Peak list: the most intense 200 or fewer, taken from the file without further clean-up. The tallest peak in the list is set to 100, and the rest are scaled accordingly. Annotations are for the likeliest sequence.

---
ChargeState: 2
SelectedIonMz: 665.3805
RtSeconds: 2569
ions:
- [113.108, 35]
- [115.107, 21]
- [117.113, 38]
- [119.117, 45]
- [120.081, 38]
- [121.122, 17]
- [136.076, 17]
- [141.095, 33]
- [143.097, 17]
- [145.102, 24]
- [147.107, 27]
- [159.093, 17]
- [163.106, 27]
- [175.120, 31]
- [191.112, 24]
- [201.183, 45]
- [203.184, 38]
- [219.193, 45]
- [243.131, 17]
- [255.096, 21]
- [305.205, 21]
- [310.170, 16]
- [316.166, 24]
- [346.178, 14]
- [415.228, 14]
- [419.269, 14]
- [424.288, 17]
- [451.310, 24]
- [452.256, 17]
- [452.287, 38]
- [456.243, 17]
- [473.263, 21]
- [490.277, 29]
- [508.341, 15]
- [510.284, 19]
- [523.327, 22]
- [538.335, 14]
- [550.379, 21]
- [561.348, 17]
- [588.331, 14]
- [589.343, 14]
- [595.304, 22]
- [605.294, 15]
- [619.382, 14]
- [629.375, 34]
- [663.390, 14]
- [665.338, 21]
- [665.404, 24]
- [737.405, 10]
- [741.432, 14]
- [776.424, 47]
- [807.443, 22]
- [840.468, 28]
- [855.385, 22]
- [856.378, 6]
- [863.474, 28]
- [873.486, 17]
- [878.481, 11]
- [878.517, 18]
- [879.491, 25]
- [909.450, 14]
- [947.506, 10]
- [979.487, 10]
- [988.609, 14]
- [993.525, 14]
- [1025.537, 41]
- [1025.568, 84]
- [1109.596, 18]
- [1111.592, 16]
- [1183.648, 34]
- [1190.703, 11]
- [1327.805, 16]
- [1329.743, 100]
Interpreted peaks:
175.120 y1+
490.277 y4+
589.343 y5+
807.443 y7+
878.481 y8+
452.287 b1+
523.327 b2+
741.432 b4+
424.288 a1+
113.108 reporter ion
115.107 reporter ion
117.113 reporter ion
119.117 reporter ion
121.122 reporter ion
Peptide: (+304.21)-FAAFVPFAR
Posterior probability: 90%
Modified residues: an iTRAQ 8-plex tag on the N-terminus; Elemental formula: C59[13C]7H96N15[15N]O13; Precursor mass error: -6.3 ppm; Protein match: Large ribosomal subunit protein uL4 (rpl4lp, A0A097QTE8); Protein positions: 79-87; Species: Thermococcus eurythermalis; Observed mass: 1328.746 Da; Stretches of unproven order: A3-F4, P6-A8

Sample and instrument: Organism: Thermococcus eurythermalis. Digestion of the proteins employed trypsin. MS used: TripleTOF 5600.